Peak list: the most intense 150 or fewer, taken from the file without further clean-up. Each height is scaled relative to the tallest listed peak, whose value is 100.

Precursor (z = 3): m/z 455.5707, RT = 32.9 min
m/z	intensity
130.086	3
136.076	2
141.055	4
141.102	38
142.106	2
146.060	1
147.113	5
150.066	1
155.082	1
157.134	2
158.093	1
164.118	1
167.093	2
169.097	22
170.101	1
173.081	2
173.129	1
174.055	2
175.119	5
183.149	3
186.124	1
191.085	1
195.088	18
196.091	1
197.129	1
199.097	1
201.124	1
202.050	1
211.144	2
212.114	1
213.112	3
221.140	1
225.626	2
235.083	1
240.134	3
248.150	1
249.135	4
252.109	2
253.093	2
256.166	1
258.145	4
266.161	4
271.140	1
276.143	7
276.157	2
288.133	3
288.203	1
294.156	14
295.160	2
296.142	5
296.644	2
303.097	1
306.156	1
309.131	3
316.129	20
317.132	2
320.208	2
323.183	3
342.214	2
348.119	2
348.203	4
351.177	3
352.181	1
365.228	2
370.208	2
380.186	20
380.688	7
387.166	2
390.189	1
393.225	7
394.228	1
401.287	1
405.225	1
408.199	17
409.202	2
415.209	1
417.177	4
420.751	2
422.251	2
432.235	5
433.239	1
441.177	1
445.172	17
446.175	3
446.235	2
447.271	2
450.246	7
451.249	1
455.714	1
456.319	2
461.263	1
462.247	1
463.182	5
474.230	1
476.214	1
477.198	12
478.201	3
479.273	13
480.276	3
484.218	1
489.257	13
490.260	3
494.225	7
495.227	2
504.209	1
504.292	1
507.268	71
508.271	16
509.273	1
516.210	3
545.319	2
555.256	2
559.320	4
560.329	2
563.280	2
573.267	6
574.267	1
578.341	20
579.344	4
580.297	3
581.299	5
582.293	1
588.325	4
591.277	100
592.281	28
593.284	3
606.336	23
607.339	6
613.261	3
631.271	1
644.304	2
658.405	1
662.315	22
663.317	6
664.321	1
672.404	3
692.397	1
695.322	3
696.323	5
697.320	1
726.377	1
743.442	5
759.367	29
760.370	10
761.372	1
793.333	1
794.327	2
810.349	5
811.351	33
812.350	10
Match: HGVVGGVPAPW[+31.9898]EK
Confidence: 90%
Formula: C62H93N17O18; Calculated monoisotopic mass: 1363.6884 Da; Cleavages seen: 11 of 12; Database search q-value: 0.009; From protein: Glutamate receptor ionotropic, NMDA 2B (Grin2b, Q01097); Location: 1187-1199; Protein's organism: Mus musculus; Observed mass: 1363.690 Da
Peak identities:
mz,ion
591.277,y_4
507.268,b_6
141.102,internal PA-CO
759.367,y_6
592.281,y_4 iso1
606.336,b_7
169.097,internal PA
662.315,y_5
380.186,y_6 2+
578.341,a_7
316.129,internal PW[+31.9898]
195.088,b_2
445.172,internal PW[+31.9898]E
508.271,b_6 iso1
294.156,b_3
489.257,b_6-H2O
479.273,a_6
477.198,y_3-NH3
760.370,y_6 iso1
450.246,b_5
494.225,y_3
380.688,y_6 2+ iso1
393.225,b_4
276.143,b_3-H2O
607.339,b_7 iso1
663.317,y_5 iso1
573.267,y_4-H2O
432.235,b_5-H2O
296.142,y_4 2+
147.113,y_1
579.344,a_7 iso1
588.325,b_7-H2O
258.145,y_2-H2O
266.161,a_3
288.133,internal PW[+31.9898]-CO
593.284,y_4 iso2
446.175,internal PW[+31.9898]E iso1
130.086,y_1-NH3
480.276,a_6 iso1
516.210,internal APW[+31.9898]E
490.260,b_6-H2O iso1
613.261,internal PAPW[+31.9898]E
478.201,y_3-NH3 iso1
276.157,y_2
387.166,internal APW[+31.9898]
167.093,a_2
225.626,b_5 2+
295.160,b_3 iso1
317.132,internal PW[+31.9898] iso1
365.228,a_4
422.251,a_5
348.119,internal W[+31.9898]E
495.227,y_3 iso1
644.304,y_5-H2O
142.106,internal PA-CO iso1
296.644,y_4 2+ iso1
509.273,b_6 iso2
761.372,y_6 iso2
170.101,internal PA iso1
574.267,y_4-H2O iso1
451.249,b_5 iso1
433.239,b_5-H2O iso1
476.214,y_3-H2O
256.166,internal GVV
484.218,internal PAPW[+31.9898]
196.091,b_2 iso1
197.129,internal VP
394.228,b_4 iso1
664.321,y_5 iso2

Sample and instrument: The sample was taken from Mus musculus. GFP nanobody immunoisolation; DTT reduction, IAA alkylation, TCA/acetone precipitation, trypsin/LysC digestion, HLB desalting; 20% of peptides analysed by nano-LC-MS/MS on a Q Exactive Plus with an 85 min gradient. Sample conditions: genotype: PSD95-GFP knock-in, Cre in vGAT inhibitory neurons; neuron type: inhibitory; extract: GFP nanobody pull-down of PSD95 complexes. Protein cleavage by trypsin. The data were collected using HCD fragmentation.